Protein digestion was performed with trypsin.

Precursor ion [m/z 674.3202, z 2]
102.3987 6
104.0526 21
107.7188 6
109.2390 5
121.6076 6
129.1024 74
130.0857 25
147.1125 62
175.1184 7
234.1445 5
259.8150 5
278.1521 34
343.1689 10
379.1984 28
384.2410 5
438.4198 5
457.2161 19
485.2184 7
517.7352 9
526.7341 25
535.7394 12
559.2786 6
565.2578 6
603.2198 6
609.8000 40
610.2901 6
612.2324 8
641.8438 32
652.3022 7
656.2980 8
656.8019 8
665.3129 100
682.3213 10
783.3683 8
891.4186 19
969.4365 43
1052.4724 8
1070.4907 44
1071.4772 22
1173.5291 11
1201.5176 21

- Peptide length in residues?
  The peptide is 12 residues long.

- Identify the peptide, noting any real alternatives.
    EGRNPQTGETMK	almost certain

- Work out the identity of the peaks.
  104.0526 -> M immonium | 129.1024 -> y1-H2O | 130.0857 -> y1-NH3 | 147.1125 -> y1 | 278.1521 -> y2 | 343.1689 -> b3 | 379.1984 -> y3 | 457.2161 -> b4 | 485.2184 -> b9 2+ | 526.7341 -> b10-H2O 2+ | 535.7394 -> b10 2+ | 565.2578 -> y5 | 609.8000 -> y11 2+ | 665.3129 -> p-H2O 2+ | 682.3213 -> b6 | 783.3683 -> b7 | 891.4186 -> y8 | 969.4365 -> b9 | 1052.4724 -> b10-H2O | 1070.4907 -> b10 | 1173.5291 -> a11 | 1201.5176 -> b11

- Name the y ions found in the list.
  y1, y2, y3, y5, y8 and y11.